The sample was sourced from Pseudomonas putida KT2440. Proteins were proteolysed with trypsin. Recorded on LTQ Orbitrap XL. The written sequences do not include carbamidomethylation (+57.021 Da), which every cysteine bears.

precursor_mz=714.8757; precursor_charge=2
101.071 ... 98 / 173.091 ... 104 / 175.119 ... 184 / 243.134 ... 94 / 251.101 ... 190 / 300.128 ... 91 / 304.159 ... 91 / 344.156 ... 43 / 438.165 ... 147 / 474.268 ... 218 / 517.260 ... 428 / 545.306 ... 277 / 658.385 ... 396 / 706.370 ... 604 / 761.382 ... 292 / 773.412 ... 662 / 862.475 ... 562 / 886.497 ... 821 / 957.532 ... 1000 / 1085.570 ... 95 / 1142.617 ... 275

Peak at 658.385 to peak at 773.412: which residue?
The spacing comes out at 115.027. That corresponds to aspartate (D), residue mass 115.027.

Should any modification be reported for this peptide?
The answer is no.

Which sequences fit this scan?
ATNGQALDLAAVER (secure)

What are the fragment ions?
y9 at 957.532 | y8 at 886.497 | y7 at 773.412 | parent-NH3²⁺ at 706.370 | y6 at 658.385 | y5 at 545.306 | y11 at 1142.617 | y4 at 474.268 | y1 at 175.119 | b2 at 173.091 | Imm-Q at 101.071 | int(NGQ) at 300.128 | y2 at 304.159 | b4 at 344.156